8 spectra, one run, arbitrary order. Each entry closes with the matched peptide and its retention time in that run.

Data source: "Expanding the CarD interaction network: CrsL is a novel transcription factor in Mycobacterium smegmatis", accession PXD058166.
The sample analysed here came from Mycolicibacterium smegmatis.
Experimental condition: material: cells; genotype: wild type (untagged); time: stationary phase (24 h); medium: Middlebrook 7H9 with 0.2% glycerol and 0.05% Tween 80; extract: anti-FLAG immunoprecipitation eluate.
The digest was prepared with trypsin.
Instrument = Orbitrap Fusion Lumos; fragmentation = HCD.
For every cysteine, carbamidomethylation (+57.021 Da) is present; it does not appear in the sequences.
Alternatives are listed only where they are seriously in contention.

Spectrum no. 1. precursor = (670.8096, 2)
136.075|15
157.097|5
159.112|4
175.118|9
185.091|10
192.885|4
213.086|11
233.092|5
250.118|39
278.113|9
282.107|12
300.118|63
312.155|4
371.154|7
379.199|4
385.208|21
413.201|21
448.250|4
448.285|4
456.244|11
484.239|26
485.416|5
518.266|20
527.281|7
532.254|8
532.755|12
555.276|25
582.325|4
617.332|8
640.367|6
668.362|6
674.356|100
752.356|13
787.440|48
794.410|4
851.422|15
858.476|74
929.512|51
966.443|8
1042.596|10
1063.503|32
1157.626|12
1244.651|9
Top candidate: NYPDVSEVFDR - 99%
Matched peaks: 175.118 y1; 752.356 y6; 851.422 y7; 966.443 y8; 1063.503 y9; 532.254 y9++; 278.113 b2; 518.266 y4-H2O; 250.118 a2; 312.155 PDV internal; 136.075 Imm-Y
Eluted at 45.6 min

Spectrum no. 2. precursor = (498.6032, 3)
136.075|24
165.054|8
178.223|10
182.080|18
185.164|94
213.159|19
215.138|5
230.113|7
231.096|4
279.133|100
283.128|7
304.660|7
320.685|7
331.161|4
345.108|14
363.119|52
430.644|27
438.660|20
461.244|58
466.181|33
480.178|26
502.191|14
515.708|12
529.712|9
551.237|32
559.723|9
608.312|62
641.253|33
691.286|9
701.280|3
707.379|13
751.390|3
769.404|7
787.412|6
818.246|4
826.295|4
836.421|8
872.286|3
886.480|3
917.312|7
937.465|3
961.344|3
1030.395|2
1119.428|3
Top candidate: ITTQITEVFGQTR - 99%
Matched peaks: 461.244 y4; 608.312 y5; 304.660 y5++; 707.379 y6; 836.421 y7; 937.465 y8; 215.138 b2; 787.412 b7; 886.480 b8; 769.404 b7-H2O; 331.161 TTQ internal
Eluted at 43.5 min

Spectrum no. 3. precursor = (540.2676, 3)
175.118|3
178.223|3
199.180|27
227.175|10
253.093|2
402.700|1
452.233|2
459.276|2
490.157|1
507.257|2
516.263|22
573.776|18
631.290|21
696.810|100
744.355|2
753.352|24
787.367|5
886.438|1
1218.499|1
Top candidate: LLMDDQVSEEQRR - 99%
Matched peaks: 175.118 y1; 459.276 y3; 402.700 y6++; 452.233 y7++; 516.263 y8++; 573.776 y9++; 631.290 y10++; 696.810 y11++; 753.352 y12++; 227.175 b2; 787.367 y6-NH3; 886.438 y7-NH3; 507.257 y8-H2O++; 199.180 a2; 490.157 MDDQ internal
Eluted at 23.5 min

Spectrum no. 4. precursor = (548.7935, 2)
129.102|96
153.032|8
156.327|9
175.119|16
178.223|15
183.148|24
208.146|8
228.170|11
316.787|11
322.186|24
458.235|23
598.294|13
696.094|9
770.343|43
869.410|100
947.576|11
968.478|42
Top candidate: KVVGDFEFR - 99%
Matched peaks: 175.119 y1; 322.186 y2; 598.294 y4; 770.343 y6; 869.410 y7; 968.478 y8; 228.170 b2
Eluted at 28.6 min

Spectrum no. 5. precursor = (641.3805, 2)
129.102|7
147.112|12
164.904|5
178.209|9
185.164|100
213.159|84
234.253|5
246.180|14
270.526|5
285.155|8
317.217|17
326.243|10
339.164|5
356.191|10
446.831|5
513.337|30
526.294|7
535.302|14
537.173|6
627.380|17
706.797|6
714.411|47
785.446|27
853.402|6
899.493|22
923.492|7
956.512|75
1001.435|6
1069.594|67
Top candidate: LVLGNASNPVAVK - 99%
Matched peaks: 147.112 y1; 246.180 y2; 317.217 y3; 513.337 y5; 627.380 y6; 714.411 y7; 785.446 y8; 899.493 y9; 956.512 y10; 1069.594 y11; 535.302 y11++; 213.159 b2; 326.243 b3; 129.102 y1-H2O; 526.294 y11-H2O++; 185.164 a2; 285.155 LGN internal; 356.191 LGNA internal
Eluted at 33.2 min

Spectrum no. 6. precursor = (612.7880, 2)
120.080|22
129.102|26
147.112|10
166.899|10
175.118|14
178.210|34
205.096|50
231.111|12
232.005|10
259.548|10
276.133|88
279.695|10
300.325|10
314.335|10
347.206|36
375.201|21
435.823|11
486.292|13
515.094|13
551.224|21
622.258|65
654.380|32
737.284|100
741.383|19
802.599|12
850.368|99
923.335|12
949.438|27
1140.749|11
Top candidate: FGAVLDATCDR - 99%
Matched peaks: 175.118 y1; 551.224 y4; 622.258 y5; 737.284 y6; 850.368 y7; 949.438 y8; 205.096 b2; 276.133 b3; 375.201 b4; 347.206 a4; 120.080 Imm-F
Eluted at 32.1 min

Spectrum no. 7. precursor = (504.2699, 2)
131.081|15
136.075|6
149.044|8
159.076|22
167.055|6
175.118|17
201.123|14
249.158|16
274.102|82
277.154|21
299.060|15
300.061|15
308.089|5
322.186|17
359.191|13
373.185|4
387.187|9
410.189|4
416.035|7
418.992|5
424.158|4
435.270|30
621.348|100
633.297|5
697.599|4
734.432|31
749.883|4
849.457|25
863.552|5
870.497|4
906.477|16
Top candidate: TGDIWLFR - 99%
Matched peaks: 175.118 y1; 322.186 y2; 435.270 y3; 621.348 y4; 734.432 y5; 849.457 y6; 906.477 y7; 159.076 b2; 274.102 b3; 387.187 b4; 131.081 a2; 359.191 a4
Eluted at 53.1 min

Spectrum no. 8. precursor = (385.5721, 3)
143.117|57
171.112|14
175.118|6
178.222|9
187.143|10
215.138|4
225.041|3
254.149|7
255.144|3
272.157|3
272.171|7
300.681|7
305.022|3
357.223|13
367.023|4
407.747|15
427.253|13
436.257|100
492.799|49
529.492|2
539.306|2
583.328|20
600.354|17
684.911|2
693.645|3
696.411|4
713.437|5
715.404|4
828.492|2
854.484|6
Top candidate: GLIGTITARPR - 99%
Matched peaks: 175.118 y1; 272.171 y2; 600.354 y5; 300.681 y5++; 713.437 y6; 357.223 y6++; 407.747 y7++; 436.257 y8++; 492.799 y9++; 171.112 b2; 255.144 y2-NH3; 583.328 y5-NH3; 696.411 y6-NH3; 854.484 y8-NH3; 427.253 y8-H2O++; 143.117 a2; 187.143 TI-CO internal; 215.138 TI internal; 254.149 IGT-H2O internal; 272.157 IGT internal
Eluted at 26.8 min